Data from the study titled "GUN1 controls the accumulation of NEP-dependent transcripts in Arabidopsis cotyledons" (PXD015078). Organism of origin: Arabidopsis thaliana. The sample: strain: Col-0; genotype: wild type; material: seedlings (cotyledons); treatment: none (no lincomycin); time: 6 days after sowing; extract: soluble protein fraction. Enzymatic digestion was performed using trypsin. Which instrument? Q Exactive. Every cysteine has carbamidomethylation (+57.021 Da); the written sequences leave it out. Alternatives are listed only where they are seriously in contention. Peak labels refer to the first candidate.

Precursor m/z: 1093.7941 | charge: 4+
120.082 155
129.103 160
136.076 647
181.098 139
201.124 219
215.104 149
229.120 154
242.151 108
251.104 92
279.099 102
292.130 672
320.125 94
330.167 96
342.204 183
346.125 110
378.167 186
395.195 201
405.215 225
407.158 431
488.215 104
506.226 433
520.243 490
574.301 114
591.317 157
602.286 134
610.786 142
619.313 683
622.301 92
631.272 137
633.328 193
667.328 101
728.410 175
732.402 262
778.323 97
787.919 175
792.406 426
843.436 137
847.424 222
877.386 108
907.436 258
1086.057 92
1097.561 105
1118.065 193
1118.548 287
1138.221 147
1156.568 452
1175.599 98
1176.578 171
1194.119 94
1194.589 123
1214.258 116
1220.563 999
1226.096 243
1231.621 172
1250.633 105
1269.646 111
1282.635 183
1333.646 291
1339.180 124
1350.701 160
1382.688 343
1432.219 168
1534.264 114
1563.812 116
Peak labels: 622.30 [y5], 792.41 [y7 +GL], 907.44 [y8 +D], 1220.56 [y11 +PTD], 610.79 [y11^2], 1333.65 [y12 +L], 667.33 [y12^2], 787.92 [y14^2 +LK], 1118.07 [y21^2], 1226.10 [y23^2 +TD], 1282.64 [y24^2 +L], 1339.18 [y25^2 +L], 1382.69 [y26^2 +S], 1432.22 [y27^2 +V], 1534.26 [y29^2 +GF], 1138.22 [y32^3 +TED], 1214.26 [y34^3 +DI], 215.10 [b2 +VD], 378.17 [b3 +Y], 506.23 [b4 +Q], 619.31 [b5 +L], 732.40 [b6 +I], 847.42 [b7 +D], 728.41 [y7-CH4SO], 843.44 [y8-CH4SO], 1156.57 [y11-CH4SO], 1269.65 [y12-CH4SO], 1086.06 [y21-CH4SO^2], 1250.63 [y24-CH4SO^2], 1350.70 [y26-CH4SO^2], 488.22 [b4-H2O], 591.32 [a5], 201.12 [internal SL], 229.12 [internal ID], 242.15 [internal QL], 251.10 [internal DY-CO], 279.10 [internal DY], 292.13 [internal YQ], 320.13 [internal DGF], 330.17 [internal DIT], 342.20 [internal LID], 346.13 [internal TED], 405.22 [internal YQL], 407.16 [internal DYQ], 520.24 [internal DYQL], 120.08 [imm(F)], 136.08 [imm(Y)]
Best match: VDYQLIDITEDGFVSLLTDSGGTKDDLKLPTDDGLTAQM(ox)R, 0.99
PTMs: oxidation on M39
Monoisotopic mass: 4371.1316 Da
Bond coverage: 20 of 39
Precursor neutral mass: 4371.147 Da